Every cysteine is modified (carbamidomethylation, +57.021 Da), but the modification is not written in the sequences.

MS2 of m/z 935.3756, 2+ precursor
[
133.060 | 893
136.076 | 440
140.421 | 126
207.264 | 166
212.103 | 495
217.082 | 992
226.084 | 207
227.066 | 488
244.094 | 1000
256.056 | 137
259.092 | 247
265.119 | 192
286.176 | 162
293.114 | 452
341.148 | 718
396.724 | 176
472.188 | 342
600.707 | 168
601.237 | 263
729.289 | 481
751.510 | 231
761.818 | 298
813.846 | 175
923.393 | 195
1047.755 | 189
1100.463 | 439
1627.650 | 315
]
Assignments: 244.094 -> b2 | 217.082 -> y2-H2O | 341.148 -> b3 | 212.103 -> internal PN | 227.066 -> b2-NH3 | 729.289 -> internal PNEMEQ | 293.114 -> internal EY | 136.076 -> immonium Y | 1100.463 -> b9 | 472.188 -> internal PNEM | 601.237 -> internal PNEME | 259.092 -> internal EE | 226.084 -> b2-H2O | 265.119 -> internal EY-CO | 813.846 -> y13(2+)
Assignment: DQPNEMEQKNEYEES
P(correct): 60%
Alternatives: something else (confidence 40%)
Precursor neutral mass: 1868.737 Da

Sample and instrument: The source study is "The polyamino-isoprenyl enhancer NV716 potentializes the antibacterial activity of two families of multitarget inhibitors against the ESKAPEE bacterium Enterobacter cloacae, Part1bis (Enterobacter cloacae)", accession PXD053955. Derived from Enterobacter cloacae. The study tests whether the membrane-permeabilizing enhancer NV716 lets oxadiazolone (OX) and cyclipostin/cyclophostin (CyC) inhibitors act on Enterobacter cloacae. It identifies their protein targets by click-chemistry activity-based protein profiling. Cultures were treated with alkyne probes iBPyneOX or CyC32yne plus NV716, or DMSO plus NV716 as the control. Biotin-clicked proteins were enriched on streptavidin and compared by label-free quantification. Peptides were generated by digestion with trypsin. Run on Q Exactive Plus. The software merged each recognised isotope cluster into one peak at charge 1.